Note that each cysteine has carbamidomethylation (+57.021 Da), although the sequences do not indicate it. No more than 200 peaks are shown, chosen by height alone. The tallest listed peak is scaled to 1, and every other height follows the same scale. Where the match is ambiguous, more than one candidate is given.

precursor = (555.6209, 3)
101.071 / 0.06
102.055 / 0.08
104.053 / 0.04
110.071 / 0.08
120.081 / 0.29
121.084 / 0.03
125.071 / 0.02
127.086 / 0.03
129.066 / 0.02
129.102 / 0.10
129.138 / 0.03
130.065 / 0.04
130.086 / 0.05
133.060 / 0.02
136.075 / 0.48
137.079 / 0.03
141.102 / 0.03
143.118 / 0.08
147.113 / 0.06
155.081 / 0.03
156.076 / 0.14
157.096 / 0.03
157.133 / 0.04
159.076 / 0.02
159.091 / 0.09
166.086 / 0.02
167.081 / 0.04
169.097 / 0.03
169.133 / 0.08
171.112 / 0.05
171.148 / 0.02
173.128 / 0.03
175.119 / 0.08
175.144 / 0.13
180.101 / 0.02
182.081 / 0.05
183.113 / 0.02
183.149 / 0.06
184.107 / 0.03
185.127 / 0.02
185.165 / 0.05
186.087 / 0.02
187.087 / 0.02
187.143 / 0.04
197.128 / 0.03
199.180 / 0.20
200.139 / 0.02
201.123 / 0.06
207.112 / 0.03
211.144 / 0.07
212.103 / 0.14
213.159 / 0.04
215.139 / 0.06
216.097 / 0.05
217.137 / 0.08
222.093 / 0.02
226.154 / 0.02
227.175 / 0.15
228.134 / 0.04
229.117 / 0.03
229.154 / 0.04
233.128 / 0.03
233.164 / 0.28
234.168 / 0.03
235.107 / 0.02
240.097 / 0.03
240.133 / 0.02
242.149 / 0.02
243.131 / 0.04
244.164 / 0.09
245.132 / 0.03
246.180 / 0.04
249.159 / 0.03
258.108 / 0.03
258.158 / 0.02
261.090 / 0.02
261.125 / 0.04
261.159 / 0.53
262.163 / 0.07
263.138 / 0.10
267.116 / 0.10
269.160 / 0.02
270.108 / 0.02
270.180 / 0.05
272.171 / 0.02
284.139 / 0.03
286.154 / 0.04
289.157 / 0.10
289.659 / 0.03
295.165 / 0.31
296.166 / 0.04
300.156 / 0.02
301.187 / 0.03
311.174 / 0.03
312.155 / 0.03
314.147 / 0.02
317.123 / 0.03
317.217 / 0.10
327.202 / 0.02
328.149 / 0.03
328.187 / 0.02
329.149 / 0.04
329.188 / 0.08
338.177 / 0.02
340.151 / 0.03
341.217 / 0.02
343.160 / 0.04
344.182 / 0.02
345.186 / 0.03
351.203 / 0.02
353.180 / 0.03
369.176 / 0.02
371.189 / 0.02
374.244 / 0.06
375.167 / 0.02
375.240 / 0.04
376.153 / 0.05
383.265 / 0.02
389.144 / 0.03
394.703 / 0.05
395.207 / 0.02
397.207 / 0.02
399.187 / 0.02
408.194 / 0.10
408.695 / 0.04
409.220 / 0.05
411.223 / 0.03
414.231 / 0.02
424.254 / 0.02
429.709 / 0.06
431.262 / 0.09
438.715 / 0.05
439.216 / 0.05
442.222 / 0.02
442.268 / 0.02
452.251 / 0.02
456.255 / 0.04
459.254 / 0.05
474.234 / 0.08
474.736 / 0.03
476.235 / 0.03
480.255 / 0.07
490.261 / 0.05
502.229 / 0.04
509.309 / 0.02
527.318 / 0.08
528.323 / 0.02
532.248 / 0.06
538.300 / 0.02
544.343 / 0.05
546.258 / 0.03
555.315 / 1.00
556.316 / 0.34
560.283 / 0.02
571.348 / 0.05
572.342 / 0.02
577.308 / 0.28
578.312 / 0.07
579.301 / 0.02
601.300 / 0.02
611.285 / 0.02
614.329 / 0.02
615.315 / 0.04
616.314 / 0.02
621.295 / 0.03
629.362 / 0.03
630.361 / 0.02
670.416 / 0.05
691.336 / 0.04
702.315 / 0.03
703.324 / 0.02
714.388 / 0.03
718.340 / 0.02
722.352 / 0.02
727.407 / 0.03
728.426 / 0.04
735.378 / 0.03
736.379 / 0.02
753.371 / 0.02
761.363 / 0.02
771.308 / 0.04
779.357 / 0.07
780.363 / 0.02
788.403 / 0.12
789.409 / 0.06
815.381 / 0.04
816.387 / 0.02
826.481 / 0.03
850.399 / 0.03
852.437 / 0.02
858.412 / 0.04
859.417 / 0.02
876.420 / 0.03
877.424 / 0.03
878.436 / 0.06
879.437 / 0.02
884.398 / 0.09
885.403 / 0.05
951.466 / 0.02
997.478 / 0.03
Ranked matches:
  LMEQLVYPNPAAYR - secure
Modified residues: none
Formula: C76H117N19O21S
Monoisotopic mass: 1663.8392 Da
Mass error: +1.0 ppm
Share of listed intensity explained: 18%
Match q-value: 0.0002
Residues whose order the peaks leave open: L1-M2, E3-Q4, P8-N9
Labelled peaks: 101.07 [imm Q]; 102.06 [imm E]; 104.05 [imm M]; 136.08 [imm Y]; 137.08 [imm Y iso1]; 175.12 [y1]; 217.14 [a2]; 245.13 [b2]; 289.16 [y5²⁺]; 289.66 [y5²⁺ iso1]; 338.18 [y2]; 394.70 [y7²⁺]; 395.21 [y7²⁺ iso1]; 409.22 [y3]; 474.23 [a4]; 476.24 [y8²⁺]; 480.26 [y4]; 502.23 [b4]; 560.28 [y5-NH3]; 577.31 [y5]; 578.31 [y5 iso1]; 615.32 [b5]; 616.31 [b5 iso1]; 714.39 [b6]; 788.40 [y7]; 789.41 [y7 iso1]; 951.47 [y8]
Another precursor seems to contribute: ILLCMEGFK (2+, m/z 555.79): 147.11 [y1]; 227.18 [b2]; 351.20 [y3]; 611.29 [y5]; 884.40 [y7]; 997.48 [y8]

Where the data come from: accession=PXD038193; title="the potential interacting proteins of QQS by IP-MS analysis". The analysed material came from Arabidopsis thaliana. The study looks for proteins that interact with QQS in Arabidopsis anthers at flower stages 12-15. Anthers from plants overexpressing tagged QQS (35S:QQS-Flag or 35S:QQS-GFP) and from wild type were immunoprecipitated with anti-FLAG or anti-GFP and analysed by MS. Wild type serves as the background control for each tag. Sample conditions: material: anthers; time: flower stage 12-15; genotype: wild type; extract: anti-FLAG immunoprecipitation. The digest was prepared with trypsin. Instrument: LTQ (fragmentation by HCD).